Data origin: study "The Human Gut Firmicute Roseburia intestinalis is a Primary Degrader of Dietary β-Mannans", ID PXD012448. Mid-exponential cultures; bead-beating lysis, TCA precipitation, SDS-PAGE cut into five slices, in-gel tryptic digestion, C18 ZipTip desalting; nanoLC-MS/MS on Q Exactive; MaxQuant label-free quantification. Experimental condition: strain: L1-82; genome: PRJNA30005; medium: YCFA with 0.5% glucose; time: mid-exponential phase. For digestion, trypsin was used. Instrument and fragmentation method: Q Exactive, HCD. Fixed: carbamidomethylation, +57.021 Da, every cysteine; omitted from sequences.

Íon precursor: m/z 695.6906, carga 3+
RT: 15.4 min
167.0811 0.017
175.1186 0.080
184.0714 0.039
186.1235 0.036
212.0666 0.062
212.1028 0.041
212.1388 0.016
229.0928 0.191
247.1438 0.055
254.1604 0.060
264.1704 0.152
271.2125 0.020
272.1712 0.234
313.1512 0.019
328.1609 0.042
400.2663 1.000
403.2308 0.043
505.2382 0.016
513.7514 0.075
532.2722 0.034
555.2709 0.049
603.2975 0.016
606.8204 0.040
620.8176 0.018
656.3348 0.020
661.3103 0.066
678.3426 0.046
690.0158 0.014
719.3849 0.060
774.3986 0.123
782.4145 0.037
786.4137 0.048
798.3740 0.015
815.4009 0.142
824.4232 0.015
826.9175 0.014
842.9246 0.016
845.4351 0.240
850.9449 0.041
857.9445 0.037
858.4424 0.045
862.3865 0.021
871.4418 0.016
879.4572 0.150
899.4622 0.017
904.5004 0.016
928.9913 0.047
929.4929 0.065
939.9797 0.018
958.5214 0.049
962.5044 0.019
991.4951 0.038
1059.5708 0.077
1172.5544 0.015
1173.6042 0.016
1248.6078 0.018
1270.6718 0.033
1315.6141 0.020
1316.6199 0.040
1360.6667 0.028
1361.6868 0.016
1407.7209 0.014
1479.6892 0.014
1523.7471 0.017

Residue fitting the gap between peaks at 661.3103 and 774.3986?
The match is leucine or isoleucine (L/I): gap 113.0883, residue mass 113.0841.

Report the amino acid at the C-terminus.
R, that is, arginine.

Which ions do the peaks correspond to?
175.1186 [y1], 212.0666 [b2-NH3], 212.1028 [internal-PN], 229.0928 [b2], 313.1512 [internal-PNT], 328.1609 [b3], 403.2308 [y3], 505.2382 [b9-NH3^2], 513.7514 [b9^2], 532.2722 [y4], 555.2709 [b10-H2O^2], 620.8176 [b11^2], 656.3348 [b12^2], 661.3103 [y5], 678.3426 [b6], 690.0158 [parent-NH3^3], 774.3986 [y6], 782.4145 [y13^2], 798.3740 [b7-NH3], 815.4009 [b7], 845.4351 [y7], 850.9449 [y14^2], 879.4572 [y15^2], 928.9913 [y16^2], 929.4929 [y16^2 iso1], 958.5214 [y8], 1059.5708 [y9], 1173.6042 [y10], 1270.6718 [y11], 1407.7209 [y12]

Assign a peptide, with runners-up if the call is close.
NNVGHRHPNTIALEEVER
Confidence in the match: confident, 99%
Runners-up: none

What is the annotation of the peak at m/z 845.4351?
Identity of m/z 845.4351: y7 - the last 7 residues (ALEEVER), charge 1+.